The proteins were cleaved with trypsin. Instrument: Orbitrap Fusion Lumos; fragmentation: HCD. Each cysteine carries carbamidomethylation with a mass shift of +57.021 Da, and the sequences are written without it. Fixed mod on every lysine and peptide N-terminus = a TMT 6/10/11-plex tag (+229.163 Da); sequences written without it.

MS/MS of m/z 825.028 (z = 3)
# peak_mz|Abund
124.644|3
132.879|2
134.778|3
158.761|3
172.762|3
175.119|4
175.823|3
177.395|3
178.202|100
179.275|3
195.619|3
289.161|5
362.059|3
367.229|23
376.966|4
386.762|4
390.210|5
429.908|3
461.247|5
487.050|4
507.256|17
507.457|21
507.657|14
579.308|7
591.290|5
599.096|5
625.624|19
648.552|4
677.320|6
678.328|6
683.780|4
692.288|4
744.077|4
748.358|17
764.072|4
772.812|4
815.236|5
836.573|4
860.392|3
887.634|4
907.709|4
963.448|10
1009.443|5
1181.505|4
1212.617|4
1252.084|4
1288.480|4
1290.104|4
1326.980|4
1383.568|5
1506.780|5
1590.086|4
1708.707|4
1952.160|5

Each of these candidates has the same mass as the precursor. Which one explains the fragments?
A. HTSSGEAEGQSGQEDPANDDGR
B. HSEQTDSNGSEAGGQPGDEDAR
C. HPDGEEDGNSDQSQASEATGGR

Candidate C.

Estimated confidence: near certain
Interpreted peaks:
mz,ion
367.229,b1
748.358,y8
963.448,y10
579.308,b3
677.320,y7
390.210,y4
289.161,y3
1009.443,b7
461.247,y5
1708.707,y17
175.119,y1